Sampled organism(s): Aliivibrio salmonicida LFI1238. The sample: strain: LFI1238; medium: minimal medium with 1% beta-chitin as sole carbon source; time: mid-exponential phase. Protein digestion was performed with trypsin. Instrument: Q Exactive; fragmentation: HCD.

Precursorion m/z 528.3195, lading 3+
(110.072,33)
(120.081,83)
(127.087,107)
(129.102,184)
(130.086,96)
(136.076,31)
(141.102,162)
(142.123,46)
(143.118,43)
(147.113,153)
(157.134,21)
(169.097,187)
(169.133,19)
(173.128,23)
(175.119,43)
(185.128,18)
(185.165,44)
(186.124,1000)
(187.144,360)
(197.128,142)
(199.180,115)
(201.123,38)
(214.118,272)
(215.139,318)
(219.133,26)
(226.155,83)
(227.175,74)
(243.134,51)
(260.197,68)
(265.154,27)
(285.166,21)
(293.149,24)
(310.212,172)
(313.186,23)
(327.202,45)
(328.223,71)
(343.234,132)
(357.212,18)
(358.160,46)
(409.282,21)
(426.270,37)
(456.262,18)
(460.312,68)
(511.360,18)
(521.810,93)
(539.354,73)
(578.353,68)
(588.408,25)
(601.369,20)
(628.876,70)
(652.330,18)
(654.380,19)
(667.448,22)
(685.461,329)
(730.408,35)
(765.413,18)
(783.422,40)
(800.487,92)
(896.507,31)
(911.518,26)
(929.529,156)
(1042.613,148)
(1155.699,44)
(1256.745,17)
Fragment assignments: 147.113 [y1 +K], 260.197 [y2 +L], 187.144 [y3^2 +I], 460.312 [y4 +S], 588.408 [y5 +K], 685.461 [y6 +P], 343.234 [y6^2], 800.487 [y7 +D], 929.529 [y8 +E], 1042.613 [y9 +L], 521.810 [y9^2], 1155.699 [y10 +L], 578.353 [y10^2], 1256.745 [y11 +T], 628.876 [y11^2], 214.118 [b2 +NV], 327.202 [b3 +I], 129.102 [y1-H2O], 130.086 [y1-NH3], 667.448 [y6-H2O], 911.518 [y8-H2O], 456.262 [y8-H2O^2], 186.124 [a2], 173.128 [int. SI-CO], 197.128 [int. IT-H2O], 199.180 [int. LL-CO], 201.123 [int. SI], 215.139 [int. IT], 226.155 [int. PK], 227.175 [int. LL], 243.134 [int. LE], 310.212 [int. ITL-H2O], 313.186 [int. PKS], 328.223 [int. ITL], 358.160 [int. LED], 426.270 [int. PKSI], 539.354 [int. PKSIL]
Peptide matches: {"NVITLLEDPKSILK": 0.99}
Chemical formula: C72H127N17O22
Mass error: +1.6 ppm
Backbone bonds with an ion: 12 of 13
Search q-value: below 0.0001
From protein: Tryptophan--tRNA ligase (trpS, B6EM49)
Location: 208-221
Stretches of unproven order: N1-V2